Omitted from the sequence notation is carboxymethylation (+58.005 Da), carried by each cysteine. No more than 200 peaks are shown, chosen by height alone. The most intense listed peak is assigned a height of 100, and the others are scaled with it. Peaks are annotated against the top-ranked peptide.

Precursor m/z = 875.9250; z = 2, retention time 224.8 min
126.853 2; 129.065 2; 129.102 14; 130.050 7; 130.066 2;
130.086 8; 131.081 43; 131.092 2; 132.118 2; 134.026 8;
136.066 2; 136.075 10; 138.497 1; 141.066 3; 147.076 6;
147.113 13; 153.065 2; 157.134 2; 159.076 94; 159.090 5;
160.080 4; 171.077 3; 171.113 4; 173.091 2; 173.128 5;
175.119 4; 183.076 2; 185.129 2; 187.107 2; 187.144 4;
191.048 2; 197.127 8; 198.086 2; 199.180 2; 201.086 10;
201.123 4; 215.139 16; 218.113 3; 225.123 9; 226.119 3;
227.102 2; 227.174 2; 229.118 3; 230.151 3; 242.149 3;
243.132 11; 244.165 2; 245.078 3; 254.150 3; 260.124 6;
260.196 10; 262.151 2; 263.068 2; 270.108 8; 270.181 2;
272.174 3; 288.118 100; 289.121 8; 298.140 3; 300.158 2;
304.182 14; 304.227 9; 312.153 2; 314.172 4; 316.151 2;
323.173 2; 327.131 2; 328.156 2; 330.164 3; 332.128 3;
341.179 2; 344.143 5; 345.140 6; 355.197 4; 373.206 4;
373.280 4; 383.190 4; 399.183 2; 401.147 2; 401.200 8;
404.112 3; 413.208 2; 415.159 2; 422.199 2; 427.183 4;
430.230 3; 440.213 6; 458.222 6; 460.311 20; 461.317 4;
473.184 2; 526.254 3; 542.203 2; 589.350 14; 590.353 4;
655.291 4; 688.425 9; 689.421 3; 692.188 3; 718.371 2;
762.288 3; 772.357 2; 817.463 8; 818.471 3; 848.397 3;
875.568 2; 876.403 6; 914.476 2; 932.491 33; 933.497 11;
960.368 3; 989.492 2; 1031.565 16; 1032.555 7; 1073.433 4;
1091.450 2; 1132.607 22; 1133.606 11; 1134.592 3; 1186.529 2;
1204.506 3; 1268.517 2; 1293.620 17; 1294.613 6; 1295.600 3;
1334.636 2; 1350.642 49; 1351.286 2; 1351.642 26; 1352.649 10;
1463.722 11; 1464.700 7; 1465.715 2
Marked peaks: 147.113 (y(1) +K); 260.196 (y(2) +I); 373.280 (y(3) +L); 460.311 (y(4) +S); 589.350 (y(5) +E); 688.425 (y(6) +V); 817.463 (y(7) +E); 932.491 (y(8) +D); 1031.565 (y(9) +V); 1132.607 (y(10) +T); 1293.620 (y(11) +C); 1350.642 (y(12) +G); 1463.722 (y(13) +L); 159.076 (b(2) +SA); 288.118 (b(3) +E); 401.200 (b(4) +L); 458.222 (b(5) +G); 129.102 (y(1)-H2O); 130.086 (y(1)-NH3); 914.476 (y(8)-H2O); 141.066 (b(2)-H2O); 270.108 (b(3)-H2O); 383.190 (b(4)-H2O); 440.213 (b(5)-H2O); 131.081 (a(2)); 260.124 (a(3)); 373.206 (a(4)); 430.230 (a(5)); 171.113 (internal LG); 173.091 (internal AE-CO); 173.128 (internal TV-CO); 183.076 (internal AE-H2O); 199.180 (internal LI-CO); 201.086 (internal AE); 201.123 (internal TV); 215.139 (internal EL-CO); 225.123 (internal EL-H2O); 227.174 (internal LI); 229.118 (internal EV); 243.132 (internal EL); 245.078 (internal DE); 263.068 (internal CT); 298.140 (internal TVD-H2O); 312.153 (internal ESL-H2O); 314.172 (internal AEL); 316.151 (internal TVD); 330.164 (internal ESL); 332.128 (internal LGC); 344.143 (internal VDE); 473.184 (internal DEVE); 160.080 (b(2) isotope); 289.121 (b(3) isotope); 461.317 (y(4) isotope); 590.353 (y(5) isotope); 818.471 (y(7) isotope); 933.497 (y(8) isotope); 1133.606 (y(10) isotope); 1294.613 (y(11) isotope); 1351.642 (y(12) isotope); 1352.649 (y(12) 2nd isotope)
Candidate peptides:
1) SAELGCTVDEVESLIK (99%)
PTMs: only the fixed ones
Elemental formula: C73H123N17O30S
Calculated mass: 1749.8342 Da
Mass error: +0.7 ppm
Share of listed intensity explained: 75%
Measured neutral mass: 1749.835 Da
Order not shown by the fragments: S1-A2

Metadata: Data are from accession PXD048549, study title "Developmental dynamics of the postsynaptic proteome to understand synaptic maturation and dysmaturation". Organisms in this study: Callithrix jacchus and Mus musculus. Conditions of this sample: health: normal; time: adult; extract: postsynaptic density fraction. Enzymatic digestion was performed using trypsin. Instrument used: Q Exactive HF-X. Fragmentation used: HCD.